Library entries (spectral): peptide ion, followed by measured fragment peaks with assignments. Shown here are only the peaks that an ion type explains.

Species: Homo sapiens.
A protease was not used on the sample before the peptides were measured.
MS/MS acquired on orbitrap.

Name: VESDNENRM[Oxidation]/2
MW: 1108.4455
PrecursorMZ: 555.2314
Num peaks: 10
102.056 5 imm. E
166.054 8 y(1)
201.124 74 a(2)
229.119 33 b(2)
565.246 11 y(4)
615.290 9 y(5)-64
679.278 29 y(5)
817.343 100 y(7)-64
881.340 94 y(7)
1010.395 12 y(8)
Assignment confidence: 99%

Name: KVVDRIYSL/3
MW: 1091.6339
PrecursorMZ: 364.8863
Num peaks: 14
84.082 49 imm. K-17
86.097 100 imm. L/I
101.108 3 a(1)
132.102 30 y(1)
136.076 22 imm. Y
201.123 2 y(2)-18
219.134 5 y(2)
291.173 4 b(5)-17^2
356.228 4 b(6)^2
437.763 6 b(7)^2
598.363 15 b(5)
933.557 18 a(8)
943.537 7 b(8)-18
961.546 7 b(8)
Assignment confidence: 98%

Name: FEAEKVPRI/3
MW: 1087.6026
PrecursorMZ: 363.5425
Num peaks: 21
84.082 39 imm. K-17
86.097 7 imm. L/I
102.056 5 imm. E
120.081 100 imm. F
173.093 7 int(EA-28)
193.132 3 y(3)^2
201.087 5 int(EA)
249.124 19 a(2)
254.161 3 int(PR)
277.119 9 b(2)
306.714 5 y(5)^2
348.155 4 b(3)
371.238 3 y(6)^2
385.257 54 y(3)
471.275 6 y(8)^2
477.198 3 b(4)
484.325 16 y(4)
612.421 12 y(5)
741.462 3 y(6)
812.503 11 y(7)
923.534 17 y(8)-18
Assignment confidence: 99%

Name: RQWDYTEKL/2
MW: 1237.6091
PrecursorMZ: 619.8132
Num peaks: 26
86.097 7 imm. L/I
101.108 1 imm. K
102.056 8 imm. E
132.102 2 y(1)
136.077 7 imm. Y
240.135 21 int(EK-18)
243.171 4 y(2)-17
258.146 3 int(EK)
260.198 21 y(2)
285.168 2 b(2)
371.230 3 y(3)-18
389.240 2 y(3)
416.691 2 b(6)-18^2
471.245 3 b(3)
569.248 2 b(4)-17
586.275 45 b(4)
653.347 4 y(5)
749.336 23 b(5)
822.391 10 a(6)
832.376 17 b(6)-18
850.385 30 b(6)
951.430 36 a(7)
961.417 7 b(7)-18
979.429 100 b(7)
1107.524 5 b(8)
1238.620 71 precursor
Assignment confidence: 99%